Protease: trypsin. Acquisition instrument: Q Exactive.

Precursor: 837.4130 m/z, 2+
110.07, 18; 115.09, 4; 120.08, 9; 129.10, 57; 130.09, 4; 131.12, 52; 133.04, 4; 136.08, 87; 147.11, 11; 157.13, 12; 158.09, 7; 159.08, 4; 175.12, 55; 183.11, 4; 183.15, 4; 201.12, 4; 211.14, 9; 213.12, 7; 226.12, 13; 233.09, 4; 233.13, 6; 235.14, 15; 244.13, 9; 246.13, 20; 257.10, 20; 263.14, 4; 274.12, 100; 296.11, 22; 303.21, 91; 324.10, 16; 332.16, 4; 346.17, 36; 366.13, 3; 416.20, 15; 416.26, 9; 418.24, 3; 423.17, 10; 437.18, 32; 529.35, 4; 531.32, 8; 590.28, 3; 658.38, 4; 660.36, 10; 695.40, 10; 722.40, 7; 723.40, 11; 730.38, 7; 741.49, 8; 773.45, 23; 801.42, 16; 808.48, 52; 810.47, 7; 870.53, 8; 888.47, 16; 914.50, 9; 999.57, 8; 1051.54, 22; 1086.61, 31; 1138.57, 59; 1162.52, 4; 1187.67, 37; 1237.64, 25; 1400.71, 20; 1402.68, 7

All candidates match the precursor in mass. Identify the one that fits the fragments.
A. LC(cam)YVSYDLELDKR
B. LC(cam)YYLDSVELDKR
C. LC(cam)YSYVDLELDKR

Answer: A, LC(cam)YVSYDLELDKR. Matched fragment ions of the b and y series: 13 for A, 9 for B and 11 for C.

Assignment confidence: high, 99%
Matched peaks: 133.04 immonium C(cam), 136.08 immonium Y, 158.09 y1-NH3, 175.12 y1, 235.14 internal YV-CO, 244.13 internal DK, 246.13 a2, 263.14 internal YV, 274.12 b2, 296.11 internal C(cam)Y-CO, 303.21 y2, 324.10 internal C(cam)Y, 366.13 internal SYD, 418.24 y3, 423.17 internal C(cam)YV, 437.18 b3, 531.32 y4, 660.36 y5, 773.45 y6, 888.47 y7, 1051.54 y8, 1138.57 y9, 1237.64 y10, 1400.71 y11